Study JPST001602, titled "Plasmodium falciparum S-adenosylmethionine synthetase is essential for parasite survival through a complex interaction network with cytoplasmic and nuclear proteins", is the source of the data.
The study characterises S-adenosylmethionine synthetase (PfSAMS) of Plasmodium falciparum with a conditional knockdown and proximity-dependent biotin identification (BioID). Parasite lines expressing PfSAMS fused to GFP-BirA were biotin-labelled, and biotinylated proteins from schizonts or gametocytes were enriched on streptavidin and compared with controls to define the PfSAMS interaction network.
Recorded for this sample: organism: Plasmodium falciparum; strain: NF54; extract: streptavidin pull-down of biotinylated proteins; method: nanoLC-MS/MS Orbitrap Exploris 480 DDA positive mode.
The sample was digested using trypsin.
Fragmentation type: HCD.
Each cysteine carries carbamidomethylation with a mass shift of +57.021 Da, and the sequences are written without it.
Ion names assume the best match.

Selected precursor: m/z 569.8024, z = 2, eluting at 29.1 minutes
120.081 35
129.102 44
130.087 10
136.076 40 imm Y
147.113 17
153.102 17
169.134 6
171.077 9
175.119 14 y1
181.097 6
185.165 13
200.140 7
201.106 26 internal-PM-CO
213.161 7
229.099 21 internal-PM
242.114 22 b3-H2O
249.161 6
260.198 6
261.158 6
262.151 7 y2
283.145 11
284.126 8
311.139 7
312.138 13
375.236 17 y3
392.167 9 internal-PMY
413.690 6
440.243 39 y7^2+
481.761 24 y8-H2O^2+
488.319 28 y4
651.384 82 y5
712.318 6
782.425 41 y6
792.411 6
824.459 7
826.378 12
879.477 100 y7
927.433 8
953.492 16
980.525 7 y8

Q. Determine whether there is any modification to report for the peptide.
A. No, none to report.

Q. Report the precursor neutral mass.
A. Subtract 1.00728 from the m/z and multiply the result by 2: 1137.590 Da.

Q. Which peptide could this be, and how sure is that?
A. ASTPMYILSR
Conf.: almost certain, 99%

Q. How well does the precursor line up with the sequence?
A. By calculation the m/z is 569.7999, which means an error of +4.4 ppm.

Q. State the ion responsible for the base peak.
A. The ion at m/z 879.477 is y7, corresponding to the last 7 residues (PMYILSR), charge 1+.

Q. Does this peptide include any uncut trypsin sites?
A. Missed sites: 0.

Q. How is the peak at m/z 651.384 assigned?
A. mz=651.384; ion=y5; description=the last 5 residues (YILSR), charge 1+